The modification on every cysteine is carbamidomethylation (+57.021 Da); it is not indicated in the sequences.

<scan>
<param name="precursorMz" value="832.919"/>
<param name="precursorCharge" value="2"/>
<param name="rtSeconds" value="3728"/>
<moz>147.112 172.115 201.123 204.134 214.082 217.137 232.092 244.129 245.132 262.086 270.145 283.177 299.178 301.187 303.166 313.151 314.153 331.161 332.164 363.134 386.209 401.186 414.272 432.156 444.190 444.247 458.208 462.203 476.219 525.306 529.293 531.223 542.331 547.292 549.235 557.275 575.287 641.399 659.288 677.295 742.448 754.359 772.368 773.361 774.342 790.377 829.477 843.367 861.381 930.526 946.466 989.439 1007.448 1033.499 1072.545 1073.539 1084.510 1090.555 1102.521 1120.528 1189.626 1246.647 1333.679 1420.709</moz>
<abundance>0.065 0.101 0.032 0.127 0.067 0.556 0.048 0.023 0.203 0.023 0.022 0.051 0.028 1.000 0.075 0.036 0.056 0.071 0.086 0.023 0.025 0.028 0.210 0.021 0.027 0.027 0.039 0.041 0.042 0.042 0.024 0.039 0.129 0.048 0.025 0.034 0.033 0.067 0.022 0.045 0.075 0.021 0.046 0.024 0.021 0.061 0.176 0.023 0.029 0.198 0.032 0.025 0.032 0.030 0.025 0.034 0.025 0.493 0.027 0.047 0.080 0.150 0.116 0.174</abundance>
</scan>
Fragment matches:
- y1, 147.112
- internal LS, 201.123
- y2, 204.134
- internal SSG-H2O, 214.082
- a2, 217.137
- internal SSG, 232.092
- internal SGV, 244.129
- b2, 245.132
- internal CT, 262.086
- y3-H2O, 283.177
- y3, 301.187
- b3-H2O, 314.153
- internal SSGV, 331.161
- b3, 332.164
- b4-H2O, 401.186
- y4, 414.272
- b5-H2O, 458.208
- b5, 476.219
- y5-NH3, 525.306
- y5, 542.331
- a6, 547.292
- b6-H2O, 557.275
- b6, 575.287
- y6, 641.399
- y7, 742.448
- y8, 829.477
- y9, 930.526
- y10-H2O, 1072.545
- y10-NH3, 1073.539
- y10, 1090.555
- y11, 1189.626
- y12, 1246.647
- y13, 1333.679
- y14, 1420.709
Match: MLSSGVCTSTVQLPGK - almost certain, 99%
Modifications: only the fixed ones
Molecular formula: C69H121N19O24S2
Matched intensity: 82%
Cleavages seen: 14 of 15
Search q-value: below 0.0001
Protein match: Retinol dehydrogenase 11 (RDH11, Q8TC12)
Location: 27-42
Species: Homo sapiens
Order not fixed by the main ion series: M1-L2

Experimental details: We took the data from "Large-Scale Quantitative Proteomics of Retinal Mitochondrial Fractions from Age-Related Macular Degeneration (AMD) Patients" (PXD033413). In terms of species, the sample is from Homo sapiens. Conditions of this sample: material: retinal pigment epithelium, organelle-enriched fraction; clinical group: no AMD (Minnesota Grading System stage 1). Digest: trypsin. The peptides were measured on Orbitrap Fusion Lumos.